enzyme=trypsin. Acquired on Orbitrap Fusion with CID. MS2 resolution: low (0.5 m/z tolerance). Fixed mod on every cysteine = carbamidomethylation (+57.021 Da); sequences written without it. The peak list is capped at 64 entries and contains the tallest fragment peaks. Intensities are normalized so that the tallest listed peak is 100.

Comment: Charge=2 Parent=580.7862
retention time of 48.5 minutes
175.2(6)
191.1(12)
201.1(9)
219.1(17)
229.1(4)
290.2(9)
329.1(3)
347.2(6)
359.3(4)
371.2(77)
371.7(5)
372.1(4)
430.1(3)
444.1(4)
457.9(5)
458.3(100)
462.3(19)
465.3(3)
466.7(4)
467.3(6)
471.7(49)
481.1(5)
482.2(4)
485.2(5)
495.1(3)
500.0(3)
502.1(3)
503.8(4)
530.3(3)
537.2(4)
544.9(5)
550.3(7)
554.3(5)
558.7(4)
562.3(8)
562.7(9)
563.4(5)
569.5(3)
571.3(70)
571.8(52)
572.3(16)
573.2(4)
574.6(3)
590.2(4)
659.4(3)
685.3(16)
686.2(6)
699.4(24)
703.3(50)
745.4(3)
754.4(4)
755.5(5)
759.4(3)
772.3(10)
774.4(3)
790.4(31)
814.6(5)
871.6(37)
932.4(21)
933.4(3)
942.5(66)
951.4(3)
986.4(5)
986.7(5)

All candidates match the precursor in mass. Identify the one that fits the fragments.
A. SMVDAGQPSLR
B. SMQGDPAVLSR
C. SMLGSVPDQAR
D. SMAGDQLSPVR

D, i.e. SMAGDQLSPVR. Ion matches (b and y): 8 for A, 9 for B, 8 for C and 18 for D.

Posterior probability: 0.99
What each peak is: y1 175.2 | a2 191.1 | b2-H2O 201.1 | b2 219.1 | b3 290.2 | b4-H2O 329.1 | b4 347.2 | y3 371.2 | b5-H2O 444.1 | y4 458.3 | b5 462.3 | y9++ 471.7 | a6 562.3 | y5 571.3 | parent-H2O++ 571.8 | b6 590.2 | b7-H2O 685.3 | y6 699.4 | b7 703.3 | b8-H2O 772.3 | b8 790.4 | y7 814.6 | y8 871.6 | y9 942.5 | b10 986.4